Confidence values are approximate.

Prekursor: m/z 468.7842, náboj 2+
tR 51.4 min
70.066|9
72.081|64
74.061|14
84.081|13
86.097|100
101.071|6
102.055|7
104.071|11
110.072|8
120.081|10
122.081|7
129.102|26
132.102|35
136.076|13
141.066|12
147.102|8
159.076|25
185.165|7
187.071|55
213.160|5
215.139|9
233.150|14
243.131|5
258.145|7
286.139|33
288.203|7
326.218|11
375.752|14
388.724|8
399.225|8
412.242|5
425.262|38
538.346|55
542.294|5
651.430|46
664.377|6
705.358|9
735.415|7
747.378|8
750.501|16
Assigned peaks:
m/z 86.097: L/I immonium
m/z 72.081: V immonium
m/z 187.071: b2
m/z 538.346: y4
m/z 651.430: y5
m/z 425.262: y3
m/z 132.102: y1
m/z 286.139: b3
m/z 159.076: a2
m/z 750.501: y6
m/z 375.752: y6++
m/z 326.218: y5++
m/z 399.225: b4
m/z 110.072: H immonium
m/z 102.055: E immonium
m/z 185.165: VL-CO internal
m/z 258.145: a3
m/z 288.203: y2
m/z 213.160: VL internal
Putative peptide: GEVLLHRL
Certainty: confident, 99%
Could also be: none close
Molecular formula: C42H73N13O11; Mass error: -1.5 ppm; Bonds covered: 6 of 7; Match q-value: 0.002; Protein: Anaphase-promoting complex subunit 4 (ANAPC4, Q9UJX5); Order not fixed by the main ion series: G1-E2

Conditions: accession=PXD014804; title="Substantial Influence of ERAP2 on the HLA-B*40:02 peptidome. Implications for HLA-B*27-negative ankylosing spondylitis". The sample is from Homo sapiens. Sample details: strain: HMy2.C1R transfected with HLA-B*40:02; material: B lymphoblastoid cells; extract: HLA class I-bound peptides (W6/32 immunoaffinity, acid elution). No protease step here; the peptides were measured undigested. Peptides were fragmented with HCD and the spectra were recorded on Q Exactive.